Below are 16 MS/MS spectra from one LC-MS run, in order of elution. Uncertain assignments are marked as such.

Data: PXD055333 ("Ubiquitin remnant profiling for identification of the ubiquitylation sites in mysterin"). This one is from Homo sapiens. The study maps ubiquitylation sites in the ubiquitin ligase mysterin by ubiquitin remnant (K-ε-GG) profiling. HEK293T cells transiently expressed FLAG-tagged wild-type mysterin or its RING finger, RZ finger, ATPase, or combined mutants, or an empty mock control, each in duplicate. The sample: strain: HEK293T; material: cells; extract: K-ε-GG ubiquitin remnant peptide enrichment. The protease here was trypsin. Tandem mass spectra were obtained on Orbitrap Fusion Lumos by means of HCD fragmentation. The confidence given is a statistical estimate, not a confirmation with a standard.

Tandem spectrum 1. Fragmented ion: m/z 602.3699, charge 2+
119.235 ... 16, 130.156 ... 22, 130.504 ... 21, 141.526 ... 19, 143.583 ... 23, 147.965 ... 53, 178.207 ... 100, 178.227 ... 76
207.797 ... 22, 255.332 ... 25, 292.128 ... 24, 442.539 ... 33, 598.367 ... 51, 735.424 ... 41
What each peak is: 598.367 [y5] | 735.424 [y6]
Top hit: LLK(+114.04)HPNIVR, 90%
Monoisotopic mass: 1202.7248 Da
Share of listed intensity explained: 18%
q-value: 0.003

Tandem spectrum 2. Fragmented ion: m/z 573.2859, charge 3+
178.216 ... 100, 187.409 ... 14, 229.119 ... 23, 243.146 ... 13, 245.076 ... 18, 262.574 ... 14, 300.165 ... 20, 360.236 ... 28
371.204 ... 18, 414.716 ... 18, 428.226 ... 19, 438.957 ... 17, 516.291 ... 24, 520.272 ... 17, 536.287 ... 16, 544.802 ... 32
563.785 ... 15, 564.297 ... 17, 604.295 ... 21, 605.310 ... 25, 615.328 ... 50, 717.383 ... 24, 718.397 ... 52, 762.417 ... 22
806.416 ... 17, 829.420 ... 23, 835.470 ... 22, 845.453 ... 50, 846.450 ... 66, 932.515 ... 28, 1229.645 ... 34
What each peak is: 615.328 [y11^2] | 1229.645 [y11] | 932.515 [y8] | 229.119 [b2] | 762.417 [y6] | 520.272 [y5] | 243.146 [y2-H2O]
Top hit: IDEMPEAAVK(+114.04)STANK, 90%
Monoisotopic mass: 1716.8352 Da
Share of listed intensity explained: 22%
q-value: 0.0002

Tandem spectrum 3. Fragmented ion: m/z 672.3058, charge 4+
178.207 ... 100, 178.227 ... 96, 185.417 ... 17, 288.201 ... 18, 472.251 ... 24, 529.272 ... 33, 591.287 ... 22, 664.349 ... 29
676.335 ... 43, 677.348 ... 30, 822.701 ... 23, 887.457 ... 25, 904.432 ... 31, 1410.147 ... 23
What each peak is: 676.335 [y6] | 529.272 [y5] | 904.432 [y8] | 472.251 [y4]
Top hit: SHVYSLEGQDC(+57.02)K(+114.04)YTPMFGPEAR, 60%

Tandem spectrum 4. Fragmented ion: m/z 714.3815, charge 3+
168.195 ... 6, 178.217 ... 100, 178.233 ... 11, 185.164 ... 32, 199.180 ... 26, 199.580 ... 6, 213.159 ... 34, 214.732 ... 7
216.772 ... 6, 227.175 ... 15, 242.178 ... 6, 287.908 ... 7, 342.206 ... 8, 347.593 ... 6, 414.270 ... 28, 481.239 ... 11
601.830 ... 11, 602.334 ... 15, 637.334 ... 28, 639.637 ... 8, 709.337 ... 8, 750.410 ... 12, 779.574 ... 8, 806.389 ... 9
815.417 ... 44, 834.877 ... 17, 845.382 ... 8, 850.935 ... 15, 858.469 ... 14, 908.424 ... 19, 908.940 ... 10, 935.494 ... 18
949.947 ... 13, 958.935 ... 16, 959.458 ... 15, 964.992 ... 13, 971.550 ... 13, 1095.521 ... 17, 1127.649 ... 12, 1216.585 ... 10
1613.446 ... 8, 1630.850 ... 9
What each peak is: 815.417 [y15^2] | 213.159 [b2] | 185.164 [a2] | 414.270 [y4] | 850.935 [y16^2] | 858.469 [y7] | 964.992 [y18^2] | 971.550 [y8] | 1127.649 [y10]
Top hit: VLLDAPC(+57.02)SGTGVISK(+114.04)DPAVK, 80%; or VLLDAPC(+57.02)SGTGVISKDPAVK(+114.04), 10%
These differ only in where the modification sits.

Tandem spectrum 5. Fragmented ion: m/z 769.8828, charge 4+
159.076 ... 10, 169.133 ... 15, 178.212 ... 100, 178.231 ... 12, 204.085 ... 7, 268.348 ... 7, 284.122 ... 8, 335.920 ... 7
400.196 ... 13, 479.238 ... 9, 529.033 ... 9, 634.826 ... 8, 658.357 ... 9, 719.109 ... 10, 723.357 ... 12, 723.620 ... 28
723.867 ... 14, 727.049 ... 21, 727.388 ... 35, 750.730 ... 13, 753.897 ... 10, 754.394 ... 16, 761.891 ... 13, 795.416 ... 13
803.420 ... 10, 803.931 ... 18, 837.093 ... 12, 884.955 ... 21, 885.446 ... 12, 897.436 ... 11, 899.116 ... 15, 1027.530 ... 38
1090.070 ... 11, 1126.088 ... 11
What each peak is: 727.388 [y18^3 13C] | 727.049 [y18^3] | 884.955 [y15^2] | 754.394 [y13^2 13C] | 750.730 [y19^3] | 795.416 [y7] | 1090.070 [y18^2] | 753.897 [y13^2] | 803.420 [y14^2] | 159.076 [a2] | 658.357 [y6] | 284.122 [b3]
Top hit: DAPVGEEEAPAK(+114.04)YVQDNIQLHGQQVAR, 90%
Monoisotopic mass: 3075.5010 Da
Share of listed intensity explained: 32%
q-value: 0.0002

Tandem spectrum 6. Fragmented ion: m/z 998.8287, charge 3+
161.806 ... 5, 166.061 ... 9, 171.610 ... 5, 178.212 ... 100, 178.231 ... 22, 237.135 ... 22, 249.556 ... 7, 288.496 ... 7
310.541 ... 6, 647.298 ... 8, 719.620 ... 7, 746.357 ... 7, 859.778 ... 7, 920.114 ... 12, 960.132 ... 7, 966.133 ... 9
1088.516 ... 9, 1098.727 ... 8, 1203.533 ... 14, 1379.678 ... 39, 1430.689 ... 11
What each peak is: 1379.678 [y23^2] | 237.135 [b2] | 1203.533 [y10] | 920.114 [y23^3] | 1430.689 [y12] | 1088.516 [y9] | 647.298 [y5] | 746.357 [y6]
Top hit: VHPEGKFVVDVDK(+114.04)NIDINDVTPNC(+57.02)R, 50%; or VHPEGK(+114.04)FVVDVDKNIDINDVTPNC(+57.02)R, 40%
These differ only in where the modification sits.

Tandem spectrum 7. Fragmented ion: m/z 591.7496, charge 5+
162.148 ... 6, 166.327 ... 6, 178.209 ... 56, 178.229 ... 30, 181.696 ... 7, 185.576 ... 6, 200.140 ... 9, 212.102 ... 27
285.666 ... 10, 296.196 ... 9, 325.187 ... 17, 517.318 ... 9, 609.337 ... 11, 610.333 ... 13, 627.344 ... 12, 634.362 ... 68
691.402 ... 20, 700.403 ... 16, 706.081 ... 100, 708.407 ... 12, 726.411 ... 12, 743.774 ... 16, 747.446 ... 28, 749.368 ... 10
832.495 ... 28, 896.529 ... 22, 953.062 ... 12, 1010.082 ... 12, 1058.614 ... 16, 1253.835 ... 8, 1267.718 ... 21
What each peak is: 706.081 [y18^3] | 634.362 [y10^2] | 747.446 [y12^2] | 832.495 [y14^2] | 212.102 [internal-PN] | 896.529 [y15^2] | 1267.718 [y10] | 325.187 [internal-LPN] | 1058.614 [y18^2] | 743.774 [y19^3] | 627.344 [b7] | 726.411 [b8] | 953.062 [y16^2] | 708.407 [b8-H2O] | 1010.082 [y17^2] | 609.337 [b7-H2O] | 296.196 [b3-H2O] | 200.140 [y2-H2O]
Top hit: VTIAQGGVLPNIQAVLLPK(+114.04)KTESHKAK, 30%; or VTIAQGGVLPNIQAVLLPKKTESHK(+114.04)AK, 30%; or VTIAQGGVLPNIQAVLLPKK(+114.04)TESHKAK, 25%
These differ only in where the modification sits.

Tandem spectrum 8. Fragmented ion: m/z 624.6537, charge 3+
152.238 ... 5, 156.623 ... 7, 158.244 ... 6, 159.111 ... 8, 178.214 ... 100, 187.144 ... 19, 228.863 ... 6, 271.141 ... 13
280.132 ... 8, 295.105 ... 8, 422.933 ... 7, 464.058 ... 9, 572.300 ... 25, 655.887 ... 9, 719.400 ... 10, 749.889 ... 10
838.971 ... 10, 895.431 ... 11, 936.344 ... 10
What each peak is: 572.300 [y5] | 895.431 [y7] | 749.889 [y12^2]
Top hit: MK(+114.04)FITEIWHPNVDK, 60%

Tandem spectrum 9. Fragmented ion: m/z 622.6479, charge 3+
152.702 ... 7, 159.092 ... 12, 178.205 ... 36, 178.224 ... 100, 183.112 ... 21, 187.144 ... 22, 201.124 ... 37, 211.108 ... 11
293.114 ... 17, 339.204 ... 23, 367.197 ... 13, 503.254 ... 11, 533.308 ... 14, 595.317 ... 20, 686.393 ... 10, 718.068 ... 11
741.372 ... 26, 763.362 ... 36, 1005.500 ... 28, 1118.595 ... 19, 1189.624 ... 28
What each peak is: 201.124 [a2] | 763.362 [y6] | 1005.500 [y7] | 1189.624 [y9] | 741.372 [y11^2] | 595.317 [y9^2] | 1118.595 [y8] | 293.114 [internal-YE] | 533.308 [y4] | 367.197 [b4-H2O] | 159.092 [immonium W] | 503.254 [y7^2] | 211.108 [b2-H2O]
Top hit: EVGVYEALK(+114.04)DDSWLK, 90%
Monoisotopic mass: 1864.9207 Da
Share of listed intensity explained: 54%
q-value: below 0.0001

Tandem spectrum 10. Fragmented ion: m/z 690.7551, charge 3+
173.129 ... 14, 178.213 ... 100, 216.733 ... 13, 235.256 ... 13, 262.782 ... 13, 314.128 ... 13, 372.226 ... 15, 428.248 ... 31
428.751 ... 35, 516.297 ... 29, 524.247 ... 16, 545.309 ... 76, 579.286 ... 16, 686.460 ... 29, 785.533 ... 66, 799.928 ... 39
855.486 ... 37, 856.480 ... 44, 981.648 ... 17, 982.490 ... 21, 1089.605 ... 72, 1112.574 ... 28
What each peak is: 545.309 [y8^2] | 1089.605 [y8] | 785.533 [b7] | 686.460 [b6] | 981.648 [b9]
Top hit: KAIIIFVPVPQLKSFQK(+114.04), 40%; or KAIIIFVPVPQLK(+114.04)SFQK, 15%
These differ only in where the modification sits.

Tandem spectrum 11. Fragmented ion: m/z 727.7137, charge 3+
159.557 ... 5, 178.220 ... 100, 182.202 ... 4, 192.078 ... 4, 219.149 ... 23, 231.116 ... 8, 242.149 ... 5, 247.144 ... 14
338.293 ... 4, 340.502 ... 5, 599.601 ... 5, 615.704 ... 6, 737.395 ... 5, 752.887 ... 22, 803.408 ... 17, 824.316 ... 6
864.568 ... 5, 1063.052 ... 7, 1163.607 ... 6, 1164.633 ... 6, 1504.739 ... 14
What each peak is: 219.149 [a2] | 752.887 [y12^2] | 803.408 [y13^2] | 1504.739 [y12] | 247.144 [b2] | 737.395 [y6]
Top hit: FVVMVTPEDLK(+114.04)ANAEYIK, 45%; or FVVMVTPEDLKANAEYIK(+114.04), 15%
These differ only in where the modification sits.

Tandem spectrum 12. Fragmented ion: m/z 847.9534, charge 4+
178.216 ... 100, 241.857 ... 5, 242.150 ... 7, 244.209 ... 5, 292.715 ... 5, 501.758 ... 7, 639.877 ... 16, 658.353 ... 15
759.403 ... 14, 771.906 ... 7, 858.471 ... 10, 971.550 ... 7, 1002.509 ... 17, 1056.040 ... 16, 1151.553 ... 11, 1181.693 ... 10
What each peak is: 639.877 [y12^2] | 1056.040 [b18^2] | 658.353 [y6] | 759.403 [y7] | 858.471 [y8] | 1181.693 [y11] | 971.550 [y9] | 771.906 [b13^2] | 242.150 [b2]
Top hit: LQEVFGHAIK(+114.04)AAYPDLENPPLLVTPSQQAK, 90%
Monoisotopic mass: 3387.7827 Da
Share of listed intensity explained: 40%
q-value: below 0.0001

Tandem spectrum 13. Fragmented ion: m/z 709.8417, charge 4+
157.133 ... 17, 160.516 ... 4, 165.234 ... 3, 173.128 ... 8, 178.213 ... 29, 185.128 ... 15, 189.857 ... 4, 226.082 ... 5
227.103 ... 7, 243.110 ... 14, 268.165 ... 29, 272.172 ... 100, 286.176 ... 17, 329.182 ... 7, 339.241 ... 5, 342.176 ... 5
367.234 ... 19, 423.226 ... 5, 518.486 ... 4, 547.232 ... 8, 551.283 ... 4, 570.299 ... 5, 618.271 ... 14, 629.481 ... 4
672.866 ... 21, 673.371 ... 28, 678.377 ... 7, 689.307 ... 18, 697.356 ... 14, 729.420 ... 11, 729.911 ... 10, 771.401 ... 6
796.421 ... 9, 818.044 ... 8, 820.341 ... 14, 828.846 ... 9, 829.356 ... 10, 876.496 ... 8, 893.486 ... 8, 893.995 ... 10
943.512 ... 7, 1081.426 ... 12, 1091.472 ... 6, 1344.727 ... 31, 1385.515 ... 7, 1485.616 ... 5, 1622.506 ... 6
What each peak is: 272.172 [y2] | 268.165 [b3-H2O] | 367.234 [b4-H2O] | 689.307 [y6] | 286.176 [b3] | 157.133 [a2] | 185.128 [b2] | 618.271 [y5] | 820.341 [y7] | 697.356 [internal-PELTQQ] | 1081.426 [y9] | 828.846 [y13^2] | 818.044 [y20^3] | 547.232 [y4] | 227.103 [internal-PE]
Top hit: ALTVPELTQQVFDAK(+114.04)NM(+15.99)MAAC(+57.02)DPR, 85%
Monoisotopic mass: 2835.3354 Da
Share of listed intensity explained: 50%
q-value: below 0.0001

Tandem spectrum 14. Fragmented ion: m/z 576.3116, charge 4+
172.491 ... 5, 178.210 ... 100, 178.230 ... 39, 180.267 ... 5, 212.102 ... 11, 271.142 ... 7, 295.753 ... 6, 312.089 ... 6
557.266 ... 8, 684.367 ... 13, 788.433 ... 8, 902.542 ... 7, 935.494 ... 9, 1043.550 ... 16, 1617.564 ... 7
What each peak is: 1043.550 [y9] | 684.367 [y12^2] | 935.494 [b7] | 557.266 [y5] | 788.433 [b6]
Top hit: FK(+114.04)LGLDFPNLPYLIDGTHK, 60%

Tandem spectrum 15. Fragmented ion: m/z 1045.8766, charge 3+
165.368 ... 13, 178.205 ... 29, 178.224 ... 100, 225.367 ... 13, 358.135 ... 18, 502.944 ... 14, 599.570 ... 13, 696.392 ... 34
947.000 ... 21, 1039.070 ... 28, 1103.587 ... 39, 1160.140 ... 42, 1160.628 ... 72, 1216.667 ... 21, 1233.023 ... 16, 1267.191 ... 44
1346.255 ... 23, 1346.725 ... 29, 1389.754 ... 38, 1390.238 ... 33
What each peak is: 1267.191 [y21^2] | 1160.140 [y19^2] | 1103.587 [y18^2] | 1389.754 [y24^2] | 696.392 [y11^2] | 1039.070 [y17^2] | 1346.255 [y23^2] | 1216.667 [y20^2] | 947.000 [y15^2] | 358.135 [b4]
Top hit: DGNASGTTLLEALDC(+57.02)ILPPTRPTDK(+114.04)PLR, 90%
Monoisotopic mass: 3134.6030 Da
Share of listed intensity explained: 48%
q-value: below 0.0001

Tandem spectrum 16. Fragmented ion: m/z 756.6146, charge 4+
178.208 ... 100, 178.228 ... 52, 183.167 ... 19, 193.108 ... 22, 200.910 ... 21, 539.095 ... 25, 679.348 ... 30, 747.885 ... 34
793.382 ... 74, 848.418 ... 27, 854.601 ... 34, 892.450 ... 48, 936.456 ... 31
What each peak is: 793.382 [y6] | 892.450 [y7] | 679.348 [y5] | 848.418 [b8]
Top hit: QVHPDTGISSK(+114.04)AMGIM(+15.99)NSFVNDIFER, 30%; or QVHPDTGISSK(+114.04)AM(+15.99)GIMNSFVNDIFER, 30%
These differ only in where the modification sits.